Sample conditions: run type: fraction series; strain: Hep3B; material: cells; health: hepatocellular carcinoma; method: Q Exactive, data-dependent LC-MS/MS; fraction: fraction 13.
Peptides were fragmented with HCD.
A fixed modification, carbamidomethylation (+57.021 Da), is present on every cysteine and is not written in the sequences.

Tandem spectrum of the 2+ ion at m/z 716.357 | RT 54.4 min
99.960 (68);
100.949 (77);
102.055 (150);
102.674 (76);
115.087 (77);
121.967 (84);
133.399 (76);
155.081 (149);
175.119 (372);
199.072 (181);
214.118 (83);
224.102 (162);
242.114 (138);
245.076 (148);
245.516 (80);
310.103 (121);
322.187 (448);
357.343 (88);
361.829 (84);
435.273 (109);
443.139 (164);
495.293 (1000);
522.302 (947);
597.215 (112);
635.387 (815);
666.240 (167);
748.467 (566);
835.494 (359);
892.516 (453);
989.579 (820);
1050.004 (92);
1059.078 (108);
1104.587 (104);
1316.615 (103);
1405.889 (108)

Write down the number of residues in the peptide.
It contains 13 residues.

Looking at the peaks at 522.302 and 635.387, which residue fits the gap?
The step is 113.085; leucine or isoleucine (L/I) has residue mass 113.084 and matches it.

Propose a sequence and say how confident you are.
[-17.0265]-QSEDPGSLLSLFR (high, 99%)

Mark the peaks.
- 175.119: y1
- 322.187: y2
- 435.273: y3
- 522.302: y4
- 635.387: y5
- 748.467: y6
- 835.494: y7
- 892.516: y8
- 989.579: y9
- 495.293: y9²⁺
- 1104.587: y10
- 199.072: b2
- 443.139: b4
- 597.215: b6
- 310.103: b3-H2O
- 666.240: b7-H2O
- 155.081: internal-PG
- 224.102: internal-PGS-H2O
- 242.114: internal-PGS
- 245.076: internal-ED
- 102.055: imm(E)

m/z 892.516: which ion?
Peak at m/z 892.516, assigned y8: the last 8 residues (GSLLSLFR), charge 1+.

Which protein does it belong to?
Amino acid transporter heavy chain SLC3A2 (SLC3A2, P08195), residues 512 to 524.